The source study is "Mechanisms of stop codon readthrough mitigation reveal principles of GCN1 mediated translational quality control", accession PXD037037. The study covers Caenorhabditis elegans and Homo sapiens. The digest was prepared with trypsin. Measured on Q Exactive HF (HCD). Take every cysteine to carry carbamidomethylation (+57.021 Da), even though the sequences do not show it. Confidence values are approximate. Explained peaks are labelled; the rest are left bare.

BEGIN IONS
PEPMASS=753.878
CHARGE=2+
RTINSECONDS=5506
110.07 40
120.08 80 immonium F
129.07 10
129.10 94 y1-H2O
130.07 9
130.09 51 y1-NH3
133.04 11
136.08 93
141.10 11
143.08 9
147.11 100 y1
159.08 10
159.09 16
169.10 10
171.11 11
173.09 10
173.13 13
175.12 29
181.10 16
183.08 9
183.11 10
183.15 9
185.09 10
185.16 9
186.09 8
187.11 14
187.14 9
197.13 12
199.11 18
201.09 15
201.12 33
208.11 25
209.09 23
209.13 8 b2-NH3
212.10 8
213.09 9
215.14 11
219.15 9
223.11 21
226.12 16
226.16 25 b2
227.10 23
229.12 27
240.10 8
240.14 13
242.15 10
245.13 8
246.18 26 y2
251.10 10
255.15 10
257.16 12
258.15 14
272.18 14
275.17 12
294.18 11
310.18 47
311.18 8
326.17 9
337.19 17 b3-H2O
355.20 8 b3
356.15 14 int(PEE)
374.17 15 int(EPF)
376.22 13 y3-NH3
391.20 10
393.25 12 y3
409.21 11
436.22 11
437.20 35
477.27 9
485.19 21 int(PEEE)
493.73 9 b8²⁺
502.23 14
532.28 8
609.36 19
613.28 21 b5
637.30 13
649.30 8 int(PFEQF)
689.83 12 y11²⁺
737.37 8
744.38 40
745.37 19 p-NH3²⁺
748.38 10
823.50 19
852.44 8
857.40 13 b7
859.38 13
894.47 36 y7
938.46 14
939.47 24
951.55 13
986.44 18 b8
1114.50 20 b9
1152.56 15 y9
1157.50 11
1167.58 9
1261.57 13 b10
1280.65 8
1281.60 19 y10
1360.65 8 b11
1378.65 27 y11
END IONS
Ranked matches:
1. KPEEEPFEQFVK | 99%
PTMs: none | Theoretical neutral mass: 1505.7402 Da | Matched intensity: 39% | Backbone bonds with an ion: 9 of 11 | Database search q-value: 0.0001 | Protein match: Ubiquitin carboxyl-terminal hydrolase 7 (math-33, Q7JKC3) | Residues: 819-830 | Residues whose order the peaks leave open: P6-F7